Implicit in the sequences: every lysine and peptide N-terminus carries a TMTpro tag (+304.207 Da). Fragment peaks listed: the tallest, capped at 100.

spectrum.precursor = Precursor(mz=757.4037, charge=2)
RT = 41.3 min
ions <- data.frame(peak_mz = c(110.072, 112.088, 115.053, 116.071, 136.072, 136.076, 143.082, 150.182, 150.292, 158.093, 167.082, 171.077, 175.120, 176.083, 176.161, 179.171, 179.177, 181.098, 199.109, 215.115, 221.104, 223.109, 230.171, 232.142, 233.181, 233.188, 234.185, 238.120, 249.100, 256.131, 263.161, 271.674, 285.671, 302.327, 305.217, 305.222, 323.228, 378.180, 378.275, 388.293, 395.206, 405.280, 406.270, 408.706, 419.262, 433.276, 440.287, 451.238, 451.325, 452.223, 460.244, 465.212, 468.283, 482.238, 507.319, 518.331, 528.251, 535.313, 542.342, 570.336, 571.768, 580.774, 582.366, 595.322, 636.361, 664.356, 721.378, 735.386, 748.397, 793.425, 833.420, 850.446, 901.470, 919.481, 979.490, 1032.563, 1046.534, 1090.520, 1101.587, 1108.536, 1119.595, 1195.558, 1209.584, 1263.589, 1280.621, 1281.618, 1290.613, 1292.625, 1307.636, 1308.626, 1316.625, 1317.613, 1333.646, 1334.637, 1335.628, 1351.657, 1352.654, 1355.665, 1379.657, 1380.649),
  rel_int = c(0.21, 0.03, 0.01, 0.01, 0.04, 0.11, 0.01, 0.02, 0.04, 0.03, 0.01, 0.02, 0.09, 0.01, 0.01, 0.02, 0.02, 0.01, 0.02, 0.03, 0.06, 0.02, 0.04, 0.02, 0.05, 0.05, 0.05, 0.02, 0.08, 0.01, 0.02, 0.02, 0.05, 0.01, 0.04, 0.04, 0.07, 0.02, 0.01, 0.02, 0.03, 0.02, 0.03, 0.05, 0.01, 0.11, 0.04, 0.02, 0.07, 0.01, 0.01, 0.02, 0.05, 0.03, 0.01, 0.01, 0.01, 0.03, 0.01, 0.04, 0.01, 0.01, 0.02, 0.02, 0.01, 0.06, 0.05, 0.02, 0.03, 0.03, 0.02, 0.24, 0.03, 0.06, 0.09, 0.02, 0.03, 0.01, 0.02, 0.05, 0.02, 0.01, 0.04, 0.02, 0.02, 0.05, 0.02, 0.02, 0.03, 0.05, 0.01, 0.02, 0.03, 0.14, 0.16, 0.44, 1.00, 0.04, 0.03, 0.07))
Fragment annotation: 175.120: y1, 232.142: y2, 395.206: y3, 482.238: y4, 595.322: y5, 793.425: y7, 850.446: y8, 979.490: y9, 1108.536: y10, 406.270: b1, 535.313: b2, 664.356: b3, 721.378: b4, 919.481: b6, 1032.563: b7, 1119.595: b8, 158.093: y1-NH3, 215.115: y2-NH3, 378.180: y3-NH3, 465.212: y4-NH3, 833.420: y8-NH3, 1090.520: y10-H2O, 901.470: b6-H2O, 1101.587: b8-H2O, 378.275: a1, 507.319: a2, 636.361: a3, 748.397: precursor-H2O++, 238.120: GPT-H2O internal, 256.131: GPT internal, 112.088: imm R-NH3, 136.076: imm Y, 305.217: intact tag
Rank 1: TEEGPTLSYGR (prob. 99%)
Formula: C59[13C]7H105N15[15N]2O23
Bonds covered: 9 of 10
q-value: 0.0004
Neutral mass: 1512.793 Da

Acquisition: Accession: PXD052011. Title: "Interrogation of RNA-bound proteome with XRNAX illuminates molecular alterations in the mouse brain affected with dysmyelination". The sample material stems from Mus musculus. Recorded for this sample: material: whole brain. Protease used: trypsin. The peptide ions were fragmented by HCD; the mass spectrometer was Q Exactive HF-X.